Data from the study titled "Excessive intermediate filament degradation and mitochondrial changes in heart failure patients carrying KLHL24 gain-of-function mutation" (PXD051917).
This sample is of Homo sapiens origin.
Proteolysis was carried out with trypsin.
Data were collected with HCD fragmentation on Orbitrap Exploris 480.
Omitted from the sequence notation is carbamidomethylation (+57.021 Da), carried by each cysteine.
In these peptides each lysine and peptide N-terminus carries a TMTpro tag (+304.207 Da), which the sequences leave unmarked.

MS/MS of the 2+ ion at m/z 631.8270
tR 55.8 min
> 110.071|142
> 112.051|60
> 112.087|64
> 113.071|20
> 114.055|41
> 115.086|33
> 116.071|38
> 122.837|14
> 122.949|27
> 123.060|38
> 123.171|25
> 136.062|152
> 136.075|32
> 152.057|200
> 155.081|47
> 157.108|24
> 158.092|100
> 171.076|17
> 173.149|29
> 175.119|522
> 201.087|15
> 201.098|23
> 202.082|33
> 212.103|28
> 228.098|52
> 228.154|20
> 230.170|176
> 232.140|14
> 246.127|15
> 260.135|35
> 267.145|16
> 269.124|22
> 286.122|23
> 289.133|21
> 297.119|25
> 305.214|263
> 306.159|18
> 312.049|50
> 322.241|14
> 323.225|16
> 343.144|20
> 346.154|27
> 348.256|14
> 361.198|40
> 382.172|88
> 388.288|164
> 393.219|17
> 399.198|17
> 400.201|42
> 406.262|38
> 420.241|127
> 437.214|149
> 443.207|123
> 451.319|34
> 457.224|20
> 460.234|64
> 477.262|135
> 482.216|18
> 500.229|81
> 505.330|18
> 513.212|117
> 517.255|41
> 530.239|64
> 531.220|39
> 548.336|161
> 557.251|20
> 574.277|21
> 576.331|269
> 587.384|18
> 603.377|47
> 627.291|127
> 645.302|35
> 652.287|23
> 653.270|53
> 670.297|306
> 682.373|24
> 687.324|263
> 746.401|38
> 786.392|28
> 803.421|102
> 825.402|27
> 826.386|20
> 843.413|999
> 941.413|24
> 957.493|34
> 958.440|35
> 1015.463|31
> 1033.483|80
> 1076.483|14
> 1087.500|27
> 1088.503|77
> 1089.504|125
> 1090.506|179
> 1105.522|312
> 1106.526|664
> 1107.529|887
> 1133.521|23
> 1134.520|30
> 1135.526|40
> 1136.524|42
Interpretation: DGVP[Oxidation]GGPGMR (high)
Chemical formula: C46[13C]7H88N14[15N]2O17S
Taxon: Homo sapiens
Neutral mass: 1261.639 Da
Order taken from the database: P7-G8
Fragment annotation: 843.413 [y(9)+], 175.119 [y(1)+], 670.297 [y(7)-NH3+], 576.331 [b(3)+], 687.324 [y(7)+], 305.214 [whole tag], 548.336 [a(3)+], 477.262 [b(2)+], 420.241 [b(1)+], 443.207 [y(4)-NH3+], 513.212 [P[Oxidation]GGPGM internal], 803.421 [b(6)+], 158.092 [y(1)-NH3+], 382.172 [P[Oxidation]GGPG internal], 500.229 [y(5)-NH3+], 112.087 [imm R-NH3], 460.234 [y(4)+], 228.098 [P[Oxidation]GG internal], 517.255 [y(5)+], 746.401 [b(5)+], 957.493 [b(8)+], 786.392 [y(8)+], 212.103 [GGP internal], 346.154 [y(3)-NH3+], 157.108 [y(1)-H2O+], 286.122 [PGM internal], 269.124 [GGPG internal], 574.277 [y(6)+], 289.133 [y(2)-NH3+], 557.251 [y(6)-NH3+], 826.386 [y(9)-NH3+], 343.144 [GPGM internal], 306.159 [y(2)+]